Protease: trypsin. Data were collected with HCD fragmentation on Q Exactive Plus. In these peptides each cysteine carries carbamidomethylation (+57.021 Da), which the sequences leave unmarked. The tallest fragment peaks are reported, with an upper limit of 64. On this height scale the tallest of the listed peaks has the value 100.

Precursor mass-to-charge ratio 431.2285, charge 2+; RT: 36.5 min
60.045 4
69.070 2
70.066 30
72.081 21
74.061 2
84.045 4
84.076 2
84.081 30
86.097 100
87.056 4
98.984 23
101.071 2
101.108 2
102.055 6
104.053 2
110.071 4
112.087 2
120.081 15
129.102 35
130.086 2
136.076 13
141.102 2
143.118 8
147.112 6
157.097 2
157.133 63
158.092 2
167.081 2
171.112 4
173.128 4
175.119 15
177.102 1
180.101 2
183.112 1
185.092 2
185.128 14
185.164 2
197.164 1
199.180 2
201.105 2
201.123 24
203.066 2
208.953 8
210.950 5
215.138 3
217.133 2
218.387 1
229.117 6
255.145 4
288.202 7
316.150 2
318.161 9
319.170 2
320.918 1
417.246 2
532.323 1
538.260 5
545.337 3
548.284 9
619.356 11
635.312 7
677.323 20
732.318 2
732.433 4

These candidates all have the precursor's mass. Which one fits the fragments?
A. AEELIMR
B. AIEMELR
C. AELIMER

Select B (AIEMELR).

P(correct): 0.99
Peak annotations: Imm-E-H2O at 84.045; Imm-L/I at 86.097; Imm-E at 102.055; Imm-M at 104.053; Imm-R-NH3 at 112.087; a2 at 157.133; y1-NH3 at 158.092; y1 at 175.119; b2 at 185.128; y2 at 288.202; y3 at 417.246; y4 at 548.284; y5 at 677.323